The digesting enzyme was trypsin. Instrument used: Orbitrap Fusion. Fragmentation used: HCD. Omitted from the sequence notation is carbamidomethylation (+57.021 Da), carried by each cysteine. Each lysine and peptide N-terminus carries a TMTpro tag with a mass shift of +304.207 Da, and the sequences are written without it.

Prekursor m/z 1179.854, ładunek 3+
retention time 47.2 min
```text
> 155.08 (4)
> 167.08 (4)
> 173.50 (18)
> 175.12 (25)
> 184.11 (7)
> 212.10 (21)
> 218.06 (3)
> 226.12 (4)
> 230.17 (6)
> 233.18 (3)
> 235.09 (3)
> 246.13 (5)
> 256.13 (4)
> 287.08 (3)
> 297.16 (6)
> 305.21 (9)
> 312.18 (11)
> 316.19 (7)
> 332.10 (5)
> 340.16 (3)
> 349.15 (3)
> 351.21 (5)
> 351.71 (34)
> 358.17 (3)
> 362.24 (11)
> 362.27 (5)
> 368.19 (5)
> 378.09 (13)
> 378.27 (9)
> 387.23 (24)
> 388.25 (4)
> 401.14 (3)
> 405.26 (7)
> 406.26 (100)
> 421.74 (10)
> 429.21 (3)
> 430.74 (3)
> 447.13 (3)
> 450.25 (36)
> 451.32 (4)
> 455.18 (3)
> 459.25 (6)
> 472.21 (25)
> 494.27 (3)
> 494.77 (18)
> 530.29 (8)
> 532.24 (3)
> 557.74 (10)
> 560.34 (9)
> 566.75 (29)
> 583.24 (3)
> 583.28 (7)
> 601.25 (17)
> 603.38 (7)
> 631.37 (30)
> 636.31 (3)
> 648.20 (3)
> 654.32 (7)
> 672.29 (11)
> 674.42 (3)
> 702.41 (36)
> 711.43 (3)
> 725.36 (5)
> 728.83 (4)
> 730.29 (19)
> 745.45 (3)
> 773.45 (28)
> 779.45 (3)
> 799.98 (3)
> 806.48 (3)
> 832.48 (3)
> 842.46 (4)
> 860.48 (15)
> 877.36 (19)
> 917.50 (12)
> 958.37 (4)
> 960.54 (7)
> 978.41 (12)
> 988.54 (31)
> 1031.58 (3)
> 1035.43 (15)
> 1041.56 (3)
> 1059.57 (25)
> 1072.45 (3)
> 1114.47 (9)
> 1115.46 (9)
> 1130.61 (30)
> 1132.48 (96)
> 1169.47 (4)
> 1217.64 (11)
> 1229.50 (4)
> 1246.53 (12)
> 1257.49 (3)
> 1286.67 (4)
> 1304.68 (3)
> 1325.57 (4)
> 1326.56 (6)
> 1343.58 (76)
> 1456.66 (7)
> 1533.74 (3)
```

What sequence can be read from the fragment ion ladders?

Charge 3+ and m/z 1179.854 put the neutral mass of the precursor at 3536.540 Da.

y ladder from the C-terminus, baseline water + proton = 19.018:
y1 175.12: +156.10 = R
y2 312.18: +137.06 = H
y3 472.21: +160.03 = C(+57.02)
y4 601.25: +129.04 = E
y5 730.29: +129.04 = E
y6 877.36: +147.07 = F
y7 978.41: +101.05 = T
y8 1035.43: +57.02 = G
y9 1132.48: +97.05 = P
y10 1246.53: +114.05 = N
y11 1343.58: +97.05 = P
y12 1456.66: +113.08 = L/I
Mass difference, last y ion to MH+: 2080.89 = a gap that this step does not resolve

With a proton (1.007) as the starting point, the b ladder from the N-terminus reads:
b1 406.26: +405.25 = T with the terminal +304.21
b3 560.34: +154.08 = a mass that would fit G + P
b4 631.37: +71.03 = A
b5 702.41: +71.04 = A
b6 773.45: +71.04 = A
b7 860.48: +87.03 = S
b8 917.50: +57.02 = G
b9 988.54: +71.04 = A
b10 1059.57: +71.03 = A
b11 1130.61: +71.04 = A
b12 1217.64: +87.03 = S
b13 1304.68: +87.04 = S
b15 1533.74: +229.06 = a mass that would fit D + N

b 1533.74 plus y 1456.66 differs from the neutral mass plus two protons by 548.15 = a gap that this step does not resolve

Sequence with mass gaps: T[154.08]AAASGAAASS[229.06][548.15]LPNPGTFEECHR. L stands for leucine or isoleucine, which have the same mass.

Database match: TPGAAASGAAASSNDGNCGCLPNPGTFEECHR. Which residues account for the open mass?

The gap of 154.08 is PG, calculated 154.074.
The gap of 229.06 is ND, calculated 229.070.
The gap of 548.15 is GNC(cam)GC(cam), calculated 548.147.
Total: 3536.543 Da calculated, 3536.540 Da from the precursor.

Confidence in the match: near certain
Fragment ions: int. PG = 155.08, y1 = 175.12, int. PN-CO = 184.11, int. PN = 212.10, int. CG = 218.06, int. PGA = 226.12, int. PGT = 256.13, int. PGAA = 297.16, whole tag = 305.21, y2 = 312.18, int. GNC = 332.10, int. PGAAA = 368.19, int. CGC = 378.09, a1 = 378.27, int. NDGN = 401.14, b1 = 406.26, int. DGNC = 447.13, y3-NH3 = 455.18, y3 = 472.21, int. PGTFE = 532.24, y9-H2O++ = 557.74, b3 = 560.34, y9++ = 566.75, y4-H2O = 583.24, y4 = 601.25, a4 = 603.38, b4 = 631.37, y11++ = 672.29, a5 = 674.42, b5 = 702.41, y12++ = 728.83, y5 = 730.29, a6 = 745.45, b6 = 773.45, a7 = 832.48, b7-H2O = 842.46, b7 = 860.48, y6 = 877.36, b8 = 917.50, a9 = 960.54, y7 = 978.41, b9 = 988.54, a10 = 1031.58, y8 = 1035.43, b10-H2O = 1041.56, b10 = 1059.57, y9-H2O = 1114.47, y9-NH3 = 1115.46, b11 = 1130.61, y9 = 1132.48, b12 = 1217.64, y10-NH3 = 1229.50, y10 = 1246.53, b13-H2O = 1286.67, b13 = 1304.68, y11-H2O = 1325.57, y11-NH3 = 1326.56, y11 = 1343.58, y12 = 1456.66, b15 = 1533.74